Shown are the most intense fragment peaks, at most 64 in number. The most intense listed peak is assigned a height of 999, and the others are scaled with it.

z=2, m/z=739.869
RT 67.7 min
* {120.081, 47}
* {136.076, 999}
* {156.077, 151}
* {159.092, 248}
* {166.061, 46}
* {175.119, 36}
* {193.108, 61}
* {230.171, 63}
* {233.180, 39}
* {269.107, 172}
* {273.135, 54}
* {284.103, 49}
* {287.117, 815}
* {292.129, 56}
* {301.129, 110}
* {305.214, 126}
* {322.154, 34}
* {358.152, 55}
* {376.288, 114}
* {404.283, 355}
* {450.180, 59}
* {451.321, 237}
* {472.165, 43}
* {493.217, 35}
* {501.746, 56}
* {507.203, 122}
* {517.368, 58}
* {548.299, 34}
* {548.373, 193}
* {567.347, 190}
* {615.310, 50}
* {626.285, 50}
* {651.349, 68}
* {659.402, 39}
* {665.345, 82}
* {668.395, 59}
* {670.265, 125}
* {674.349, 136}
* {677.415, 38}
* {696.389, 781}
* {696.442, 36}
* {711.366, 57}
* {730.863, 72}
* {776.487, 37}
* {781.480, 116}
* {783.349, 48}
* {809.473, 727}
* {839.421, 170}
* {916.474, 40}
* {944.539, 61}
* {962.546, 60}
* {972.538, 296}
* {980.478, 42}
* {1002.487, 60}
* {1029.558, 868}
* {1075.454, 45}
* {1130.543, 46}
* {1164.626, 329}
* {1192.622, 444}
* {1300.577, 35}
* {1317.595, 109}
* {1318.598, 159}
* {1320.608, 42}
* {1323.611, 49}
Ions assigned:
ion	m/z
y2	287.12
y3	450.18
y4	507.20
y5	670.27
y6	783.35
y8	1075.45
b1	404.28
b2	567.35
b3	696.39
b4	809.47
b5	972.54
b6	1029.56
b7	1192.62
b8 2+	665.35
y2-H2O	269.11
a1	376.29
a3	668.40
a4	781.48
a5	944.54
a7	1164.63
prec-H2O 2+	730.86
internal YH-CO	273.14
internal YH	301.13
internal GYH	358.15
immonium Y	136.08
whole tag	305.21
Possible peptides:
- [+304.2071]-VYEIYGYHM 0.99
PTMs: a TMTpro tag on the N-terminus | Bond coverage: 8 of 8 | From protein: Glucose 1,6-bisphosphate synthase (Pgm2l1, Q8CAA7) | Specificity: one end was not made by the enzyme | Residues the ladder does not order: none

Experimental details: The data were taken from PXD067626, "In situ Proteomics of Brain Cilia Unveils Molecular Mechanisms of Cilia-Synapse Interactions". Biological source: Mus musculus. Experimental condition: extract: streptavidin-enriched biotinylated proteins; fraction: fraction 6. Digested with trypsin. Fragmentation was carried out by HCD.